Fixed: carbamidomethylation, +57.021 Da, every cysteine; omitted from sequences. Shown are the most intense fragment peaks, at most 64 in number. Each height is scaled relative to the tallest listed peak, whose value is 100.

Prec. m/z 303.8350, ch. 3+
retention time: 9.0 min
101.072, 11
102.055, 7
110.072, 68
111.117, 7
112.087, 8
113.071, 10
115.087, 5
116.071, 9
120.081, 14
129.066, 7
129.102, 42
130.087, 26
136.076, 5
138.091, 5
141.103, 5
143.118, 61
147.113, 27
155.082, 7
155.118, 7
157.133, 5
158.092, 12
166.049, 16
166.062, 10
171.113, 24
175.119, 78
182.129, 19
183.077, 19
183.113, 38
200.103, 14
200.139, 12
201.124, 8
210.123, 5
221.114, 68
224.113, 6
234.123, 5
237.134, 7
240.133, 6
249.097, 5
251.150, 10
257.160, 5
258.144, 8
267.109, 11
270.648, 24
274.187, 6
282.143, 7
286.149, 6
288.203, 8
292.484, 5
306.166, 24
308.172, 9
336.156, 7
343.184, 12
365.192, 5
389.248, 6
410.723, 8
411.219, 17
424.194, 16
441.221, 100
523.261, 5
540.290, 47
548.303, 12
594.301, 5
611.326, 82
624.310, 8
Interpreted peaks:
y1 +R	175.119
y3 +HE	441.221
y3++	221.114
y4 +V	540.290
y4++	270.648
y5 +A	611.326
y5++	306.166
b2 +AQ	200.103
y1-NH3	158.092
y2-H2O	286.149
y3-NH3	424.194
y4-NH3	523.261
y5-NH3	594.301
y7-H2O++	410.723
y7-NH3++	411.219
b2-NH3	183.077
b3-NH3	282.143
int. VA-CO	143.118
int. VA	171.113
int. VH	237.134
int. HE-H2O	249.097
int. HE	267.109
int. AVH	308.172
imm. Q	101.072
imm. E	102.055
imm. H	110.072
imm. R-NH3	112.087
Best hit: AQVAVHER
Confidence in the match: 0.98
Lower-ranked matches: n/a
PTMs: none | Calculated mass: 908.4828 Da | Mass error: +0.4 ppm | Bond coverage: 5 of 7 | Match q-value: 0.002 | Taxon: Mus musculus | Measured neutral mass: 908.483 Da | Residues whose order the peaks leave open: A1-Q2, H6-E7

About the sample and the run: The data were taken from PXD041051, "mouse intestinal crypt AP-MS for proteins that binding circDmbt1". The sample under study is from Mus musculus. Sample conditions: material: intestinal crypt protein extract; treatment: circDmbt1 RNA probe pull-down; extract: biotin RNA probe pull-down eluate. Peptides were produced with trypsin as the protease. Instrument: Q Exactive, HCD.